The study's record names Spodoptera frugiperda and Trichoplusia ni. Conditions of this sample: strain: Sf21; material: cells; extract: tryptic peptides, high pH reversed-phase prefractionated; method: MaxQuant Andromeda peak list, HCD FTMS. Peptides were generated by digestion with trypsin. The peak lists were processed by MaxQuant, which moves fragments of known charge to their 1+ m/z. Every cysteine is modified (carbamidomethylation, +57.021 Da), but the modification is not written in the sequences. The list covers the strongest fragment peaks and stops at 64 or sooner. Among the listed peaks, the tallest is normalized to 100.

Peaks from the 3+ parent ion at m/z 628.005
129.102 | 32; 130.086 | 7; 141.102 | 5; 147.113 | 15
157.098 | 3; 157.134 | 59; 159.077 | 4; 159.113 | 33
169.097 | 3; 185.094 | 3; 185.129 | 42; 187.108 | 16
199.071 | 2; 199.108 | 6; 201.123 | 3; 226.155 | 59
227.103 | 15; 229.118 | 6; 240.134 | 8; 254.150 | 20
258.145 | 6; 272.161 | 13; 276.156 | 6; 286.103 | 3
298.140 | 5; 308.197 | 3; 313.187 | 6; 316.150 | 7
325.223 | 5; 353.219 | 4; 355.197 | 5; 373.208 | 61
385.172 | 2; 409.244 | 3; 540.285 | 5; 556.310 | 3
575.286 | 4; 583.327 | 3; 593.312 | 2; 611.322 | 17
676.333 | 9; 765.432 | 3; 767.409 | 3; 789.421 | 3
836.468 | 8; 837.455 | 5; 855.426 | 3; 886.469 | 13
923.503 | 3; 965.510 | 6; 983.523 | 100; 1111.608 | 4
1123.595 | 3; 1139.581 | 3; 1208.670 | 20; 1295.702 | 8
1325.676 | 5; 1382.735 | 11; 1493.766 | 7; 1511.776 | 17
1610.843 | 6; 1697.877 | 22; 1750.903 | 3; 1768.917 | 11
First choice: LASVESSPKPPLTMAPEK
ID confidence: 0.99
Formula: C83H140N20O27S
Calculated monoisotopic mass: 1880.9918 Da
Intensity explained: 88%
Bonds covered: 16 of 17
Protein: Dipeptidyl peptidase 3 (SFRICE_014995, A0A2H1V1R4)
Protein's organism: Spodoptera frugiperda
Residues the ladder does not order: M14-A15
Fragment assignments:
- y1-H2O, 129.102
- y1-NH3, 130.086
- internal AP-CO, 141.102
- y1, 147.113
- internal SP-CO, 157.098
- a2, 157.134
- internal AS, 159.077
- internal AP, 169.097
- internal SP, 185.094
- b2, 185.129
- y3 2+, 187.108
- internal PE-CO, 199.108
- internal VE-CO, 201.123
- internal PK, 226.155
- internal PE, 227.103
- internal VE, 229.118
- b3-H2O, 254.150
- y2-H2O, 258.145
- b3, 272.161
- y2, 276.156
- internal APE, 298.140
- internal PPL, 308.197
- internal SPK, 313.187
- internal SVE, 316.150
- b4-H2O, 353.219
- y3-H2O, 355.197
- y3, 373.208
- internal PPLT, 409.244
- internal PPLTM, 540.285
- y10 2+, 556.310
- y5, 575.286
- internal PPLTMA, 611.322
- y6, 676.333
- y7, 789.421
- y8, 886.469
- y9-H2O, 965.510
- y9, 983.523
- y10, 1111.608
- y11, 1208.670
- y12, 1295.702
- y13, 1382.735
- y14-H2O, 1493.766
- y14, 1511.776
- y15, 1610.843
- y16, 1697.877
- y17-H2O, 1750.903
- y17, 1768.917